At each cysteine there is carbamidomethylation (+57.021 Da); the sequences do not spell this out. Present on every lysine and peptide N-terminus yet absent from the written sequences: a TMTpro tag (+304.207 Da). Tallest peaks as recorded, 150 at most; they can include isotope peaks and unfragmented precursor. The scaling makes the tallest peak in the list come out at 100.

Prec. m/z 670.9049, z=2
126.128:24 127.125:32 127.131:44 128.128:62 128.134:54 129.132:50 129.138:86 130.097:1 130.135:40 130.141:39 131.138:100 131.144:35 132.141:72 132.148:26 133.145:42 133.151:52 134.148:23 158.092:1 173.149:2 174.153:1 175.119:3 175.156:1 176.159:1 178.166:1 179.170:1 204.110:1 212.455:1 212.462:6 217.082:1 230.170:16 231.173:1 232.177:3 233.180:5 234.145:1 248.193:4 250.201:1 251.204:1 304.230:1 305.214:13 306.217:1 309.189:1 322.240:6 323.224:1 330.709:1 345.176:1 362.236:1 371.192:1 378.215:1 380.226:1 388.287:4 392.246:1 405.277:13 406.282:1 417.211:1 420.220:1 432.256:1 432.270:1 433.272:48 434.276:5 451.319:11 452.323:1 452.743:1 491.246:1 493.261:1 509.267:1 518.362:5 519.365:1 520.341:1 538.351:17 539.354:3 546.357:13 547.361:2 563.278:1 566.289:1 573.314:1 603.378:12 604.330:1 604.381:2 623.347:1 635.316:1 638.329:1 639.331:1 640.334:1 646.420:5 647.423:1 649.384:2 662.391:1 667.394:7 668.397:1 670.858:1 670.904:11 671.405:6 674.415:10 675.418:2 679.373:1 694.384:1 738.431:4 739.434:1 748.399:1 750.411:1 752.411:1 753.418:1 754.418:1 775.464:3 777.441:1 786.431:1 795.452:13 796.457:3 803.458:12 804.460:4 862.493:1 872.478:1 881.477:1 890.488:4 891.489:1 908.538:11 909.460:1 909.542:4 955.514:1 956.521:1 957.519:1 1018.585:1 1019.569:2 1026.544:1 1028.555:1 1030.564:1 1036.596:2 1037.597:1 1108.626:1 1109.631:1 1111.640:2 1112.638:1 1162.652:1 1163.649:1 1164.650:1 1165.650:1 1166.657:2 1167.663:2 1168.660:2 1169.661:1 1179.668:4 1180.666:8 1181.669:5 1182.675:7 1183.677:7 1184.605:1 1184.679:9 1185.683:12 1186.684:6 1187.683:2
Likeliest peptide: QLGAESK (prob. 99%)
Mods: only the fixed ones
Molecular formula: C46[13C]14H103N11[15N]4O18
Theoretical neutral mass: 1339.7957 Da
Mass error: -0.3 ppm
Share of listed intensity explained: 86%
Bond coverage: 6 of 6
Source protein: GPRIN family member 3 (Gprin3, A0ABK0LZG4)
Residues: 702-708
Species: Rattus norvegicus
Neutral mass: 1339.795 Da
Residues the ladder does not order: none
Identified fragments:
ion	m/z
reporter	131.138
reporter	129.138
reporter	132.141
reporter	128.128
reporter	128.134
reporter	133.151
reporter	129.132
b1	433.272
reporter	127.131
reporter	133.145
reporter	130.135
reporter	130.141
reporter	131.144
reporter	127.125
reporter	132.148
reporter	126.128
reporter	134.148
y2	538.351
a1	405.277
y5	795.452
whole tag	305.214
b2	546.357
b5	803.458
b3	603.378
y1	451.319
y6	908.538
parent^2+	670.904
b4	674.415
y3	667.394
parent^2+ isotope	671.405
b1 isotope	434.276
a2	518.362
a4	646.420
y4	738.431
y6 isotope	909.542
b5 isotope	804.460
b6	890.488
y5 isotope	796.457
a5	775.464
y2 isotope	539.354
y3-H2O	649.384
b4 isotope	675.418
b3 isotope	604.381
b2 isotope	547.361
a1 isotope	406.282
y3 isotope	668.397
y5-H2O	777.441
y4 isotope	739.434
b6 isotope	891.489
y1 isotope	452.323
a4 isotope	647.423
a2 isotope	519.365
b6-H2O	872.478
a6	862.493
y2-H2O	520.341
whole tag isotope	306.217
int. ES	217.082
int. LGAE	371.192
parent-NH3^2+	662.391
b5-NH3	786.431

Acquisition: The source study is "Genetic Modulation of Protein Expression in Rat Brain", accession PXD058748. The sample was sourced from Rattus norvegicus. Conditions of this sample: material: whole brain. For digestion, trypsin was used. Instrument: Orbitrap Fusion; fragmentation: HCD.